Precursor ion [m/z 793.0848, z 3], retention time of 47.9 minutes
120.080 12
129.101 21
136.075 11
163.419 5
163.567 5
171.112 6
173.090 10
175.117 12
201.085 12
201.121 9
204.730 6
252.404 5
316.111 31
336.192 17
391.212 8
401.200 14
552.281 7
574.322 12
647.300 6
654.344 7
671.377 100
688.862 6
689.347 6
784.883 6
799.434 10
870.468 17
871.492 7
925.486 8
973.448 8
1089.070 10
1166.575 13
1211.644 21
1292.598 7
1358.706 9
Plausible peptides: {"AEDIVSPGHIFPLMAQPGGTLAR": "99%"}
Modified residues: none | Formula: C106H169N29O31S | Monoisotopic mass: 2376.2260 Da | Precursor mass error: +2.8 ppm | Bond coverage: 11 of 22
Peak assignments:
175.12  y1+
574.32  y6+
671.38  y7+
336.19  y7++
799.43  y8+
870.47  y9+
1211.64  y12+
1358.71  y13+
925.49  y18++
1089.07  y21++
201.09  b2+
316.11  b3+
1166.58  b11+
688.86  b13++
391.21  y8-H2O++
173.09  a2+
120.08  immonium F

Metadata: For digestion, trypsin was used. Fragmentation was carried out by HCD, with Orbitrap Exploris 480 as the instrument.